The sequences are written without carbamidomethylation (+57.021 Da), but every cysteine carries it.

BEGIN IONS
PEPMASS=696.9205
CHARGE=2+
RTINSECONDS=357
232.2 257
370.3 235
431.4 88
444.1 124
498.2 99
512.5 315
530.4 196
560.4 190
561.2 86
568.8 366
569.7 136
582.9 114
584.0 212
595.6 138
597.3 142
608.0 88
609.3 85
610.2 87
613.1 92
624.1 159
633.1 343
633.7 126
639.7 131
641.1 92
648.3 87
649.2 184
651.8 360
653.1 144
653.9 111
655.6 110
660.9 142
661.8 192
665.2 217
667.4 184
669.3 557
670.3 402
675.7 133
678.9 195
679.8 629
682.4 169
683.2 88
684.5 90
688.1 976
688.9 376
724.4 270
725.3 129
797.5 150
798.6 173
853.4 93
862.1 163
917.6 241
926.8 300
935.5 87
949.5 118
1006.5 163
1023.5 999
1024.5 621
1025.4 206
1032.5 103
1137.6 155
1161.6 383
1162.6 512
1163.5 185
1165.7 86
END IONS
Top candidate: KKLPEKPKPN[Deamidated]GR
How sure: secure
Also possible: -
Mods: deamidation on N10
Calculated monoisotopic mass: 1391.8249 Da
Mass error: +1.1 ppm
Matched intensity: 42%
Backbone bonds with an ion: 7 of 11
Neutral mass: 1391.826 Da
Stretches of unproven order: P4-E5, P7-K8, P9-N10, G11-R12
Labelled peaks:
1023.5	y9
688.1	precursor-H2O++
1024.5	y9 M+1
669.3	y6
1161.6	b10
568.8	y10++
633.1	y11++
512.5	y9++
724.4	b6
232.2	y2
370.3	b3
1006.5	y9-NH3
797.5	y7
725.3	b6 M+1
444.1	y4
949.5	b8

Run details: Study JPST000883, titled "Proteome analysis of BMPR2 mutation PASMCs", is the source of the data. Sample from Mus musculus. Conditions of this sample: material: pulmonary artery smooth muscle cells; genotype: BMPR2 mutant, PERK conditional knockout; treatment: hypoxia. The protease used was trypsin. The data come from Orbitrap Fusion ETD. Fragment masses are of low resolution, good to about 0.5 m/z.